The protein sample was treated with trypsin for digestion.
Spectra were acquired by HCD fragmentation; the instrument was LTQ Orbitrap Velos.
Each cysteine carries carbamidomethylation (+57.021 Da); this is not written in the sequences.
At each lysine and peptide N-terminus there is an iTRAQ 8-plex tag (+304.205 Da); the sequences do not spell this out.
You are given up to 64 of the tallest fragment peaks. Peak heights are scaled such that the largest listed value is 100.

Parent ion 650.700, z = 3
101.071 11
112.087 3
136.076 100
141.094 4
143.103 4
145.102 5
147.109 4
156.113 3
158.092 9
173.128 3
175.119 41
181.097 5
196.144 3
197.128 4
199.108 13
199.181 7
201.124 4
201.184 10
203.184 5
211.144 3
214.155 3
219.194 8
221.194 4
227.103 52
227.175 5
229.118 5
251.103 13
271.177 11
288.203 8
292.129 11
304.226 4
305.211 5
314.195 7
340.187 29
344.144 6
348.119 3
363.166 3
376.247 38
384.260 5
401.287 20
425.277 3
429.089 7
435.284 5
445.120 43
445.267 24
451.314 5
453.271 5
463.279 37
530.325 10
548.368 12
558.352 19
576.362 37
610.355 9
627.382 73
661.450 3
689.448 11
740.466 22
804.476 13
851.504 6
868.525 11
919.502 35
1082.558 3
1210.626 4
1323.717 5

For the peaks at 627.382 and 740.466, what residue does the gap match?
Gap: 113.084 | Match: leucine or isoleucine (L/I) | Residue mass: 113.084

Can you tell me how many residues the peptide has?
The peptide has 14 residues.

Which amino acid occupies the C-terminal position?
Residue: arginine (R).

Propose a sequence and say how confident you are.
1. ASLLDDYQLPEILR [99%]

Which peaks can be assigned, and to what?
175.119 -> y1; 288.203 -> y2; 401.287 -> y3; 530.325 -> y4; 627.382 -> y5; 314.195 -> y5++; 740.466 -> y6; 868.525 -> y7; 376.247 -> b1; 463.279 -> b2; 576.362 -> b3; 689.448 -> b4; 804.476 -> b5; 919.502 -> b6; 1082.558 -> b7; 1210.626 -> b8; 1323.717 -> b9; 158.092 -> y1-NH3; 271.177 -> y2-NH3; 384.260 -> y3-NH3; 610.355 -> y5-NH3; 851.504 -> y7-NH3; 445.267 -> b2-H2O; 558.352 -> b3-H2O; 435.284 -> a2; 548.368 -> a3; 661.450 -> a4; 173.128 -> internal SL-CO; 199.108 -> internal PE-CO; 199.181 -> internal LL-CO; 201.124 -> internal SL; 211.144 -> internal LP; 227.103 -> internal PE; 227.175 -> internal LL; 229.118 -> internal LD; 292.129 -> internal YQ; 340.187 -> internal LPE; 344.144 -> internal LDD; 453.271 -> internal LPEI; 101.071 -> imm Q; 112.087 -> imm R-NH3; 136.076 -> imm Y; 305.211 -> tag ion

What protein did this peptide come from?
ATP-dependent DNA/RNA helicase DHX36 (Dhx36, D4A2Z8, Rattus norvegicus), residues 612 to 625 (shared; other genes: 1).